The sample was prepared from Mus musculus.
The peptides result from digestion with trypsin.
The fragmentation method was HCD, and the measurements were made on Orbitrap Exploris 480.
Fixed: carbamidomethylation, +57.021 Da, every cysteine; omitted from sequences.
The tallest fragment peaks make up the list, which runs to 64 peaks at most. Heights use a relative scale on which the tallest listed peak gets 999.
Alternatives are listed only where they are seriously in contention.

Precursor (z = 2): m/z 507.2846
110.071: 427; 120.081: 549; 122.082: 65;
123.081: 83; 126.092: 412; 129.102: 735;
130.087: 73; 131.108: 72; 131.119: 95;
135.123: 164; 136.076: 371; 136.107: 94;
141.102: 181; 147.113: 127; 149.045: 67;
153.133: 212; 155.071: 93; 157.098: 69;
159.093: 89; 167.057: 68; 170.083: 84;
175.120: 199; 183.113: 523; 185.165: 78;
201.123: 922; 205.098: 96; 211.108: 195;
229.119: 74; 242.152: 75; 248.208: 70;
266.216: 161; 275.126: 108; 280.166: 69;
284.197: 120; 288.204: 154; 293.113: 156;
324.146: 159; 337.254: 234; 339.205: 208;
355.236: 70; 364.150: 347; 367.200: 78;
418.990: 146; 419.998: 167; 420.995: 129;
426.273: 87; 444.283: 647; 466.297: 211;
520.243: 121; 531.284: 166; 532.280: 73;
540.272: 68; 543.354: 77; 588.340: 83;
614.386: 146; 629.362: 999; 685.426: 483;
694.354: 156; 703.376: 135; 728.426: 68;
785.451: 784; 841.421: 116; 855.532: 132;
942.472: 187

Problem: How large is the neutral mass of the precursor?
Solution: M = (m/z − 1.00728) × 2 = 1012.555 Da.

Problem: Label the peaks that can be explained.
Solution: 135.123 y1-H2O, 136.076 immonium Y, 136.107 y1-NH3, 153.133 y1, 201.123 a2, 211.108 b2-H2O, 229.119 b2, 248.208 y2-H2O, 266.216 y2, 337.254 y3, 364.150 internal YEA, 367.200 b4-H2O, 466.297 y4, 629.362 y5, 728.426 y6, 785.451 y7

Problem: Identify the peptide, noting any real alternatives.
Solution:
* EVGVYEALK(+6)	firm

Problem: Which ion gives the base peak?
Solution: m/z 629.362 is assigned as y5, that is, the last 5 residues (YEALK), charge 1+.

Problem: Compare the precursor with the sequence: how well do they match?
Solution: Compared with the calculated m/z (507.2841), the error amounts to +1.0 ppm.